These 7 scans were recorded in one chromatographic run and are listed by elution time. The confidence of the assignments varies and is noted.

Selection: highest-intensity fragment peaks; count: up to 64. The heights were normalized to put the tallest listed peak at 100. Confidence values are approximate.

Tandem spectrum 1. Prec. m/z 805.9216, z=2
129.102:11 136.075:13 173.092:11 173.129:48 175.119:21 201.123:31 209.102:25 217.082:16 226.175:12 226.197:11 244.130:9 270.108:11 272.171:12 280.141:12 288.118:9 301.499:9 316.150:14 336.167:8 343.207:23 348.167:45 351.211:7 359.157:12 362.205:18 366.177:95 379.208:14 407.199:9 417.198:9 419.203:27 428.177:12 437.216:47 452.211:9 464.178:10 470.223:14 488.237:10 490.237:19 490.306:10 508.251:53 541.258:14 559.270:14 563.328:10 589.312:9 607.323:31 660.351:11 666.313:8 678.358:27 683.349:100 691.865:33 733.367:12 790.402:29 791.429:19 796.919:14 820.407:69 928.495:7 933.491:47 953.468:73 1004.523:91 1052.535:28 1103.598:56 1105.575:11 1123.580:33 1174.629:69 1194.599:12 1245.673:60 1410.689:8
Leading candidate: EVHAAVALHPNEAPR
Reliability: 90%
Modified residues: none | Molecular formula: C70H111N23O21 | Intensity explained: 66% | Bond coverage: 11 of 14 | Residues the ladder does not order: E1-V2, P10-E12
Peak identities:
m/z 175.119: y1
m/z 201.123: a2
m/z 209.102: internal HA
m/z 272.171: y2
m/z 280.141: internal HAA
m/z 343.207: y3
m/z 348.167: b3-H2O
m/z 366.177: b3
m/z 379.208: internal VHAA
m/z 419.203: b4-H2O
m/z 437.216: b4
m/z 490.237: b5-H2O
m/z 508.251: b5
m/z 589.312: b6-H2O
m/z 607.323: b6
m/z 660.351: b7-H2O
m/z 666.313: y6-NH3
m/z 678.358: b7
m/z 683.349: y6
m/z 691.865: y13^2
m/z 791.429: b8
m/z 796.919: precursor-H2O^2
m/z 820.407: y7
m/z 928.495: b9
m/z 933.491: y8
m/z 1004.523: y9
m/z 1103.598: y10
m/z 1174.629: y11
m/z 1245.673: y12

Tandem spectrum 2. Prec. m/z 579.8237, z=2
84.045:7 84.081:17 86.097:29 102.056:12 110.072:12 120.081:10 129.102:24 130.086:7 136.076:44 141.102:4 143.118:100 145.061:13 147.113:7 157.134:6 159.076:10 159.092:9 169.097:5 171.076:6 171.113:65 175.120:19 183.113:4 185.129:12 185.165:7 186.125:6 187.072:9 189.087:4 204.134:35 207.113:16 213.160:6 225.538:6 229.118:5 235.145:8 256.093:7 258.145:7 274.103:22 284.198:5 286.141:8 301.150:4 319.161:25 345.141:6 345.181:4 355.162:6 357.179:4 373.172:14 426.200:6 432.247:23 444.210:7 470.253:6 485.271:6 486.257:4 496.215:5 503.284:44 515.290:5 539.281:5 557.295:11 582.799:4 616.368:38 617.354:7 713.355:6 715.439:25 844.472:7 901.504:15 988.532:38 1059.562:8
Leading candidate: VASGEVLALDGK
Reliability: 50%
Could also be: VASGEVIALDGK (prob. 50%)
The I/L forms fit the peaks equally well.
Peak identities for the leading candidate:
m/z 84.045: immonium E-H2O
m/z 84.081: immonium K-NH3
m/z 86.097: immonium L/I
m/z 102.056: immonium E
m/z 129.102: y1-H2O
m/z 130.086: y1-NH3
m/z 143.118: a2
m/z 145.061: internal SG
m/z 147.113: y1
m/z 157.134: internal LA-CO
m/z 159.076: internal AS
m/z 171.113: b2
m/z 185.129: internal LA
m/z 185.165: internal VL-CO
m/z 186.125: y2-H2O
m/z 187.072: internal GE
m/z 204.134: y2
m/z 213.160: internal VL
m/z 229.118: internal EV
m/z 256.093: internal SGE-H2O
m/z 258.145: b3
m/z 274.103: internal SGE
m/z 284.198: internal VLA
m/z 286.141: internal GEV
m/z 301.150: y3-H2O
m/z 319.161: y3
m/z 345.141: internal ASGE
m/z 357.179: internal ALDG
m/z 373.172: internal SGEV
m/z 426.200: b5-H2O
m/z 432.247: y4
m/z 444.210: b5
m/z 485.271: y5-H2O
m/z 486.257: y5-NH3
m/z 503.284: y5
m/z 616.368: y6
m/z 715.439: y7
m/z 844.472: y8
m/z 901.504: y9
m/z 988.532: y10
m/z 1059.562: y11

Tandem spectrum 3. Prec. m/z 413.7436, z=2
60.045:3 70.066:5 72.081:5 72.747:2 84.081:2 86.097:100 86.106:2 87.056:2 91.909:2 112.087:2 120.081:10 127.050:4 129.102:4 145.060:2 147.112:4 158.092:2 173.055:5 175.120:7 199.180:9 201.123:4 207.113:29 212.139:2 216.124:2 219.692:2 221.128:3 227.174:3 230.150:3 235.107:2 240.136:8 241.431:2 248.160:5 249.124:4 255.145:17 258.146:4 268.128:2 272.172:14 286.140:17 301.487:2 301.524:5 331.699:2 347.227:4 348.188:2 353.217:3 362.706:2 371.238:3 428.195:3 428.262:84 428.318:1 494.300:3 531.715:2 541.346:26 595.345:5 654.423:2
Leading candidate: GDLLGVPR
Reliability: 99%
Modified residues: none | Molecular formula: C36H63N11O11 | Intensity explained: 70% | Bond coverage: 6 of 7 | Residues the ladder does not order: G1-D2
Peak identities:
m/z 70.066: immonium P
m/z 72.081: immonium V
m/z 86.097: immonium L/I
m/z 112.087: immonium R-NH3
m/z 145.060: a2
m/z 158.092: y1-NH3
m/z 173.055: b2
m/z 175.120: y1
m/z 199.180: internal LL-CO
m/z 227.174: internal LL
m/z 255.145: y2-NH3
m/z 258.146: a3
m/z 268.128: b3-H2O
m/z 272.172: y2
m/z 286.140: b3
m/z 371.238: y3
m/z 428.262: y4
m/z 541.346: y5
m/z 654.423: y6

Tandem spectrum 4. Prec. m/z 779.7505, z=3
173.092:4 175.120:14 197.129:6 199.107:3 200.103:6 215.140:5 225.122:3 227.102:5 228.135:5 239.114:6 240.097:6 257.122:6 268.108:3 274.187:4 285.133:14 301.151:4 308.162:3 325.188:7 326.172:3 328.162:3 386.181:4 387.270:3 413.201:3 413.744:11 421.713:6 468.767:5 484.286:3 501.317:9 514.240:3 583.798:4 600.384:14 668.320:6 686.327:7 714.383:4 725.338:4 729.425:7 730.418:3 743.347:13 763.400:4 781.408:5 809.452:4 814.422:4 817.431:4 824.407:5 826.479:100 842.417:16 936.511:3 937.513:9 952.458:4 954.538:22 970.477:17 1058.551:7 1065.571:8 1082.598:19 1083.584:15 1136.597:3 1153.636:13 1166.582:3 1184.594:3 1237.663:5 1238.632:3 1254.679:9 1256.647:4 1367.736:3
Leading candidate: FHTQTAGVQLTAQQPEVNLVR
Reliability: 99%
Modified residues: none | Molecular formula: C102H165N31O32 | Intensity explained: 85% | Bond coverage: 18 of 20 | Residues the ladder does not order: F1-H2, T5-A6
Peak identities:
m/z 173.092: internal TA
m/z 175.120: y1
m/z 197.129: internal LT-H2O
m/z 199.107: internal PE-CO
m/z 200.103: internal AQ
m/z 215.140: internal LT
m/z 227.102: internal PE
m/z 228.135: internal VQ
m/z 239.114: internal HT
m/z 274.187: y2
m/z 285.133: b2
m/z 301.151: internal QTA
m/z 308.162: internal PEV-H2O
m/z 326.172: internal PEV
m/z 328.162: internal AQQ
m/z 386.181: b3
m/z 387.270: y3
m/z 413.201: b8-NH3^2
m/z 413.744: y7^2
m/z 421.713: b8^2
m/z 468.767: y8-H2O^2
m/z 484.286: y4-NH3
m/z 501.317: y4
m/z 514.240: b4
m/z 583.798: b11-H2O^2
m/z 600.384: y5
m/z 668.320: b6-H2O
m/z 686.327: b6
m/z 725.338: b7-H2O
m/z 729.425: y6
m/z 743.347: b7
m/z 809.452: y7-NH3
m/z 814.422: a8
m/z 824.407: b8-H2O
m/z 826.479: y7
m/z 842.417: b8
m/z 937.513: y8-NH3
m/z 952.458: b9-H2O
m/z 954.538: y8
m/z 970.477: b9
m/z 1065.571: y9-NH3
m/z 1082.598: y9
m/z 1136.597: y10-NH3
m/z 1153.636: y10
m/z 1166.582: b11-H2O
m/z 1184.594: b11
m/z 1237.663: y11-NH3
m/z 1238.632: b12-NH3
m/z 1254.679: y11

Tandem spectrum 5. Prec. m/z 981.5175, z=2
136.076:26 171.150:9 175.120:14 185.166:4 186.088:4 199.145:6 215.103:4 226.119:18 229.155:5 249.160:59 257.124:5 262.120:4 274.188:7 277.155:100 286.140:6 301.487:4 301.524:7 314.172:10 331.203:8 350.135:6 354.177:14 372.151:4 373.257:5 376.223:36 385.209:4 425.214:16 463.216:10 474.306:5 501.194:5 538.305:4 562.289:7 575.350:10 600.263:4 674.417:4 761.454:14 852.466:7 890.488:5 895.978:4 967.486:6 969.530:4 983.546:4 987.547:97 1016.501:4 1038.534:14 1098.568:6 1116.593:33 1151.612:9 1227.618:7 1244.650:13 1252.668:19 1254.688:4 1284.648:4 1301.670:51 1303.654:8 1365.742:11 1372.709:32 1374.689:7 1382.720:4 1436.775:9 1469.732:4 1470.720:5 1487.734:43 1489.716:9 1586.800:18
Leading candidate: YLVVDAGQEPESVTTVVR
Reliability: 99%
Modified residues: none | Molecular formula: C86H140N22O30 | Intensity explained: 74% | Bond coverage: 16 of 17 | Residues the ladder does not order: Y1-L2
Peak identities:
m/z 136.076: immonium Y
m/z 171.150: internal VV-CO
m/z 175.120: y1
m/z 186.088: internal GQ
m/z 199.145: internal VV
m/z 215.103: internal VD
m/z 249.160: a2
m/z 257.124: internal AGQ
m/z 274.188: y2
m/z 277.155: b2
m/z 286.140: internal VDA
m/z 314.172: internal VVD
m/z 372.151: internal DAGQ
m/z 373.257: y3
m/z 376.223: b3
m/z 385.209: internal VVDA
m/z 474.306: y4
m/z 575.350: y5
m/z 674.417: y6
m/z 761.454: y7
m/z 890.488: y8
m/z 969.530: y9-H2O
m/z 987.547: y9
m/z 1098.568: y10-H2O
m/z 1116.593: y10
m/z 1227.618: y11-NH3
m/z 1244.650: y11
m/z 1284.648: y12-NH3
m/z 1301.670: y12
m/z 1372.709: y13
m/z 1469.732: y14-H2O
m/z 1470.720: b14-H2O
m/z 1487.734: y14
m/z 1586.800: y15

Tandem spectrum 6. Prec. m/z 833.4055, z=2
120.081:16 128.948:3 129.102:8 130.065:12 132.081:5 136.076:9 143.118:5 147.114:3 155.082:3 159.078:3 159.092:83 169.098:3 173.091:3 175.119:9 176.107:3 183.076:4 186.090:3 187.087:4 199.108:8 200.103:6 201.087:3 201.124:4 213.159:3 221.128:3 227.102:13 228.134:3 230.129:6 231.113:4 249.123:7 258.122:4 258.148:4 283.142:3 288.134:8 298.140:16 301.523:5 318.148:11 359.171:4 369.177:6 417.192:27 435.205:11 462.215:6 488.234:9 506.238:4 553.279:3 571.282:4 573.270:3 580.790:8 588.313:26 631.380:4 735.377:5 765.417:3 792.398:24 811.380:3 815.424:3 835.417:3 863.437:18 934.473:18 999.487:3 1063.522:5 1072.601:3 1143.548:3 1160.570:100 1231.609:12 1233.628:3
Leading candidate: FTWAPEAAGFPASTGR
Reliability: 99%
Modified residues: none | Molecular formula: C77H108N20O22 | Intensity explained: 80% | Bond coverage: 10 of 15 | Residues the ladder does not order: F1-T2, P11-G15
Peak identities:
m/z 120.081: immonium F
m/z 159.078: internal AS
m/z 159.092: immonium W
m/z 169.098: internal AP
m/z 173.091: internal EA-CO
m/z 175.119: y1
m/z 183.076: internal EA-H2O
m/z 199.108: internal PE-CO
m/z 200.103: internal AAG
m/z 201.087: internal EA
m/z 221.128: a2
m/z 227.102: internal PE
m/z 230.129: internal WA-CO
m/z 231.113: b2-H2O
m/z 249.123: b2
m/z 258.122: internal WA
m/z 288.134: internal TW
m/z 298.140: internal APE
m/z 359.171: internal TWA
m/z 369.177: internal APEA
m/z 417.192: b3-H2O
m/z 435.205: b3
m/z 488.234: b4-H2O
m/z 506.238: b4
m/z 571.282: y6-NH3
m/z 573.270: internal PEAAGF
m/z 580.790: y12^2
m/z 588.313: y6
m/z 735.377: y7
m/z 792.398: y8
m/z 863.437: y9
m/z 934.473: y10
m/z 1063.522: y11
m/z 1143.548: y12-NH3
m/z 1160.570: y12
m/z 1231.609: y13

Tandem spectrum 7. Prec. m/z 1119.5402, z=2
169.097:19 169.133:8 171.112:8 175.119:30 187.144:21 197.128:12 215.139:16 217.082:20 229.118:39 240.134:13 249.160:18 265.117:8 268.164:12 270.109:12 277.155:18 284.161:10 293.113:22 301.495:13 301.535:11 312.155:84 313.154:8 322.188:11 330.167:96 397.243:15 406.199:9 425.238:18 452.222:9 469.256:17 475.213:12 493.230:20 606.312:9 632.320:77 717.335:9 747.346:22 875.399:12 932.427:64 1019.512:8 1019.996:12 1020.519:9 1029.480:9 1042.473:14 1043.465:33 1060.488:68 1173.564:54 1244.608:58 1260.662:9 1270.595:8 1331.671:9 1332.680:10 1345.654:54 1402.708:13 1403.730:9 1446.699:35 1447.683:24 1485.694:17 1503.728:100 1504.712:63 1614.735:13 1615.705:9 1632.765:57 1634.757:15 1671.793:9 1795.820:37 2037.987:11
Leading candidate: IDTLYEGTTAIQGQDYFFR
Reliability: 99%
Modified residues: none | Molecular formula: C102H148N24O33 | Intensity explained: 73% | Bond coverage: 17 of 18 | Residues the ladder does not order: I1-D2
Peak identities:
m/z 175.119: y1
m/z 187.144: internal TL-CO
m/z 197.128: internal TL-H2O
m/z 215.139: internal TL
m/z 217.082: internal DT
m/z 229.118: b2
m/z 249.160: internal LY-CO
m/z 265.117: internal YE-CO
m/z 277.155: internal LY
m/z 293.113: internal YE
m/z 312.155: b3-H2O
m/z 322.188: y2
m/z 330.167: b3
m/z 406.199: internal LYE
m/z 425.238: b4-H2O
m/z 469.256: y3
m/z 493.230: internal DTLY
m/z 606.312: b5
m/z 632.320: y4
m/z 747.346: y5
m/z 875.399: y6
m/z 932.427: y7
m/z 1042.473: y8-H2O
m/z 1043.465: y8-NH3
m/z 1060.488: y8
m/z 1173.564: y9
m/z 1244.608: y10
m/z 1345.654: y11
m/z 1446.699: y12
m/z 1503.728: y13
m/z 1632.765: y14
m/z 1795.820: y15

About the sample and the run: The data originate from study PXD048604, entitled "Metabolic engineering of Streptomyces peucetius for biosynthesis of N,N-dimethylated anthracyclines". Sample origin: Streptomyces peucetius subsp. caesius. Cleavage enzyme: trypsin. Measured on Q Exactive HF (HCD).